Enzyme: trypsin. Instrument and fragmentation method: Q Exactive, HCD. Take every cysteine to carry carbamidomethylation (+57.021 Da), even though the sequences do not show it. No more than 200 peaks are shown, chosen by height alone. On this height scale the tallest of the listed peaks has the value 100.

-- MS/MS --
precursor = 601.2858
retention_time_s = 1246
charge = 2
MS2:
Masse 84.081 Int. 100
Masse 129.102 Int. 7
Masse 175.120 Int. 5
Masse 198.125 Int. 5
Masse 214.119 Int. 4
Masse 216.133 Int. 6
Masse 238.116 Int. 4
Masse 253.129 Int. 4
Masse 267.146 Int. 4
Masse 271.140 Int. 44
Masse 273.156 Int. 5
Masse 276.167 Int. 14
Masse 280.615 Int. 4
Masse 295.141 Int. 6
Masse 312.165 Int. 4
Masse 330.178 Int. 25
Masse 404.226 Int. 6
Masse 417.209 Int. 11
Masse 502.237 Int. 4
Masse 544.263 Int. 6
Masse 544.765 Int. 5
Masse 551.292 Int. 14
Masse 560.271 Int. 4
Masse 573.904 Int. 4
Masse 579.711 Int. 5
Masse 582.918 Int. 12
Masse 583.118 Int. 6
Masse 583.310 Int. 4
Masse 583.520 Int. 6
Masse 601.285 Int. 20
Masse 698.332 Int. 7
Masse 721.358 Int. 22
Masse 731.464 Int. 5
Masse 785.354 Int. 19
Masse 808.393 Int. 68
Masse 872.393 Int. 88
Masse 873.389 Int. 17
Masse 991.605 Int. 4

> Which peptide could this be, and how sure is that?
SK(gg)SSM(ox)FQTR
Certainty: 0.99

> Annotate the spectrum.
y1 175.12
y2 276.17
y3 404.23
y4 551.29
y5 698.33
y6 785.35
y7 872.39
b2 330.18
b3 417.21
y4-H2O++ 267.15
y6-CH4SO 721.36
y7-CH4SO 808.39
b2-H2O 312.17
parent++ 601.29
y7 13C 873.39

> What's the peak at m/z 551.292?
m/z 551.292 is labelled y4, which refers to the last 4 residues (FQTR), charge 1+.

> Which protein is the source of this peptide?
Platelet glycoprotein 4 (Cd36, Q08857), residues 165 to 173.

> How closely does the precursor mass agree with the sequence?
Computed m/z 601.2851, giving +1.1 ppm error.